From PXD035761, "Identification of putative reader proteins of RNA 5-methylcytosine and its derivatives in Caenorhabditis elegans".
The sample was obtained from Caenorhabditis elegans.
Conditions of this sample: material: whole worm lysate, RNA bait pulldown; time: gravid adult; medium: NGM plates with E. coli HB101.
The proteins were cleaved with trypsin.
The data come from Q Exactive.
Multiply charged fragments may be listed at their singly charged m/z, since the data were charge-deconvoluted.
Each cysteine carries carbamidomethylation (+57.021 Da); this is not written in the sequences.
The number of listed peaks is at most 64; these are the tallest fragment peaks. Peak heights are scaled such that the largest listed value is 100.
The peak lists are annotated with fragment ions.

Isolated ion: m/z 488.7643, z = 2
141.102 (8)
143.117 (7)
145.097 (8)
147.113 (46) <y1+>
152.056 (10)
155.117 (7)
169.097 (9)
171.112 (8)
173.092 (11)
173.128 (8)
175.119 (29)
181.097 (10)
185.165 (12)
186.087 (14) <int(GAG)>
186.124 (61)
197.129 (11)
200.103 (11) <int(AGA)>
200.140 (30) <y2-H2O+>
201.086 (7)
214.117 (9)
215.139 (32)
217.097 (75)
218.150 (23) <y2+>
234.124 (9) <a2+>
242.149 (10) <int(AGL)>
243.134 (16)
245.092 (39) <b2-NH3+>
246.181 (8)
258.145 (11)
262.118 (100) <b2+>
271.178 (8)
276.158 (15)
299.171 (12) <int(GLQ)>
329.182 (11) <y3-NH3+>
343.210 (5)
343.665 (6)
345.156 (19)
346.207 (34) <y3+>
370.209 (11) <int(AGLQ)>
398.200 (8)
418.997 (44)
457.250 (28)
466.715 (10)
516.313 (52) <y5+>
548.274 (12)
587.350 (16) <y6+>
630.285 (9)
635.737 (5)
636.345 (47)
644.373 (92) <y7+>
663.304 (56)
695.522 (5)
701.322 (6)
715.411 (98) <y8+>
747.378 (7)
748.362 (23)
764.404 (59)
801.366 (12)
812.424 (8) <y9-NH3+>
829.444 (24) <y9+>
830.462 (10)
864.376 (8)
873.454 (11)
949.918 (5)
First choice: FNAGAGLQAK
Conf.: confident
Close rivals: none found
Precursor error: +0.3 ppm
Share of listed intensity explained: 45%
Bonds covered: 8 of 9
Protein: Obg-like ATPase 1 (ola-1, P91917)
Position in protein: 384-393
Species: Caenorhabditis elegans
Neutral mass: 975.514 Da
Residues whose order the peaks leave open: G6-L7